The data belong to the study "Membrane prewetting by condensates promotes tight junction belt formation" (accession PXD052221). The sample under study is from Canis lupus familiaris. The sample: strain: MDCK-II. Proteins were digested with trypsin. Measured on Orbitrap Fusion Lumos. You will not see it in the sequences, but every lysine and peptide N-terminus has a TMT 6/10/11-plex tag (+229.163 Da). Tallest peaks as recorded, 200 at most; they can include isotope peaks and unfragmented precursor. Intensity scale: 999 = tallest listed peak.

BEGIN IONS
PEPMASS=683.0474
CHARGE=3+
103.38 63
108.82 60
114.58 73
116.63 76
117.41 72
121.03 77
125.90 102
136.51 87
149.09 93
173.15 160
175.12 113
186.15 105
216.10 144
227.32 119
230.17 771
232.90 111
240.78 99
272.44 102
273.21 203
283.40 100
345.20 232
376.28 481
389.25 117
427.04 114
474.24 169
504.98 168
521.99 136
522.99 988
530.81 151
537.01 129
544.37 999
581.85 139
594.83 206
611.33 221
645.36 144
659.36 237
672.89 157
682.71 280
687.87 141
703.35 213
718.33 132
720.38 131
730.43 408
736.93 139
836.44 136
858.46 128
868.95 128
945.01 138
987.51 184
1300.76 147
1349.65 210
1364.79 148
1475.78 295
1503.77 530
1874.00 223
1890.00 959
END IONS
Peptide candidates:
  DETQKQEGEPAK - 0.99
Modified residues: only the fixed ones | Formula: C79[13C]12H150N19[15N]3O30 | Matched intensity: 43% | Bonds covered: 10 of 11 | Neutral mass: 2046.120 Da
Matched peaks: 230.17 (cleaved tag) | 345.20 (b1) | 376.28 (y1) | 474.24 (b2) | 530.81 (b5++) | 544.37 (y3) | 594.83 (b6++) | 659.36 (b7++) | 672.89 (y8++) | 687.87 (b8++) | 703.35 (b4) | 730.43 (y5) | 736.93 (y9++) | 836.44 (b11++) | 1475.78 (a9) | 1503.77 (b9)